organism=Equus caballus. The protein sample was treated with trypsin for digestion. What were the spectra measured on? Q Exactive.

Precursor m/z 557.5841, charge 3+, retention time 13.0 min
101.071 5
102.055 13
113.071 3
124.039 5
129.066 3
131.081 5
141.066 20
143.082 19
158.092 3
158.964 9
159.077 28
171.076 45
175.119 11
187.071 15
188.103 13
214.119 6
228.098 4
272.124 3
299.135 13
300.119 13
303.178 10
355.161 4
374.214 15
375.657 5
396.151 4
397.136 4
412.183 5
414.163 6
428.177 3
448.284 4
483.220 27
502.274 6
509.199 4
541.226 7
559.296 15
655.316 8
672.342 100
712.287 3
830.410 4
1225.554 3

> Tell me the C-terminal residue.
R, arginine.

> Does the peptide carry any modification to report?
Yes. To report: oxidation on P3, oxidation on P6 and oxidation on P12.

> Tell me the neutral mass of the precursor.
The neutral mass is 1669.730 Da, from (m/z − 1.00728) × 3.

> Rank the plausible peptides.
GEP(+15.99)GAP(+15.99)GENGTP(+15.99)GQAGAR (85%)

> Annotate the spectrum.
175.119 y1 | 303.178 y3 | 374.214 y4 | 502.274 y5 | 559.296 y6 | 672.342 y7 | 830.410 y9 | 187.071 b2 | 300.119 b3 | 428.177 b5 | 541.226 b6 | 158.092 y1-NH3 | 655.316 y7-NH3 | 1225.554 y13-H2O | 159.077 a2 | 272.124 a3 | 129.066 internal GA | 143.082 internal P(+15.99)G-CO | 171.076 internal P(+15.99)G | 299.135 internal P(+15.99)GQ | 355.161 internal P(+15.99)GAP(+15.99) | 412.183 internal P(+15.99)GAP(+15.99)G | 414.163 internal P(+15.99)GEN | 101.071 immonium Q | 102.055 immonium E

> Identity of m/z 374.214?
At m/z 374.214: y4, corresponding to the last 4 residues (AGAR), charge 1+.

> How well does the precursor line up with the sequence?
theoretical_mz=557.5837; error=+0.8 ppm.

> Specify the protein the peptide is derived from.
Collagen type I alpha 2 chain (COL1A2, F6RTI8), residues 197 to 214.

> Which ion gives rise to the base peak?
You are looking at y7 at m/z 672.342, which corresponds to the last 7 residues (PGQAGAR), charge 1+.